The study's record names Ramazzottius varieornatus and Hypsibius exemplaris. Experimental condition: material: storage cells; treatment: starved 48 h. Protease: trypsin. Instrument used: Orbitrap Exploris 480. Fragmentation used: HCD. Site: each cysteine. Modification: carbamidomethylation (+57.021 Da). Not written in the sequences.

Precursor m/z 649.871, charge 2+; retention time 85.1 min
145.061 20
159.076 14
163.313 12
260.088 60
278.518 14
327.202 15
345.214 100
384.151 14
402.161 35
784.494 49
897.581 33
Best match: SGDAAIVNLIPTK
Assignment confidence: 90%
Not ruled out: nothing close
Chemical formula: C57H99N15O19
Bond coverage: 5 of 12
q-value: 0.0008
From protein: Elongation factor 1-alpha (BV898_03848, A0A1W0X4M3)
Position in protein: 396-408
Species: Hypsibius exemplaris
Order taken from the database: S1-G2, V7-I10, P11-K13
Explained peaks: 345.214: y3; 260.088: b3; 784.494: y7; 402.161: b5; 897.581: y8; 145.061: b2; 327.202: y3-H2O; 384.151: b5-H2O